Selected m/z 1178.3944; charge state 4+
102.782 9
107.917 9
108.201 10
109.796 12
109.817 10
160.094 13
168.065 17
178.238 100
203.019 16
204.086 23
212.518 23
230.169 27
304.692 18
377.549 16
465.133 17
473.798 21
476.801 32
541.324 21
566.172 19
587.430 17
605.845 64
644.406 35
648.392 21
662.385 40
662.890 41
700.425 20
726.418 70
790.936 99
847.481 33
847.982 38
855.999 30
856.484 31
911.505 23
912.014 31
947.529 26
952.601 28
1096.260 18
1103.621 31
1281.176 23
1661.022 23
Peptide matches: {"[TMT6plex]-K[TMT6plex]LHDEEIQELQAQIQDQHVQIDVDVSK[TMT6plex]PDLTAALR": "90%"}
Modifications: a TMT 6/10/11-plex tag on the N-terminus, a TMT 6/10/11-plex tag on K1 and a TMT 6/10/11-plex tag on K27
Calculated mass: 4709.5597 Da
Error: -2.4 ppm
Bond coverage: 13 of 34
Protein match: Vimentin (VIM, A0ABI7YXG4)
Taxon: Felis catus
Neutral mass: 4709.548 Da
Order taken from the database: L2-D4, A12-Q17, H18-D24, V25-K27, P28-D29, L30-R35
Matched peaks:
102.782 9 ?
107.917 9 ?
108.201 10 ?
109.796 12 ?
109.817 10 ?
160.094 13 ?
168.065 17 ?
178.238 100 ?
203.019 16 ?
204.086 23 ?
212.518 23 ?
230.169 27 whole tag
304.692 18 ?
377.549 16 ?
465.133 17 ?
473.798 21 ?
476.801 32 b4++
541.324 21 b5++
566.172 19 ?
587.430 17 b1+
605.845 64 b6++
644.406 35 y6+
648.392 21 ?
662.385 40 b7++
662.890 41 b7++ M+1
700.425 20 y11++
726.418 70 b8++
790.936 99 b9++
847.481 33 b10++
847.982 38 b10++ M+1
855.999 30 ?
856.484 31 y8+
911.505 23 b11++
912.014 31 b11++ M+1
947.529 26 ?
952.601 28 b4+
1096.260 18 ?
1103.621 31 y18++
1281.176 23 ?
1661.022 23 ?

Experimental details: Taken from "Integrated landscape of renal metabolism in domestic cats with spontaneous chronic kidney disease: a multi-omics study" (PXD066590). The material is from Felis catus. The sample: material: kidney cortex. Digestion of the proteins employed trypsin. The peptides were measured on Orbitrap Fusion Lumos.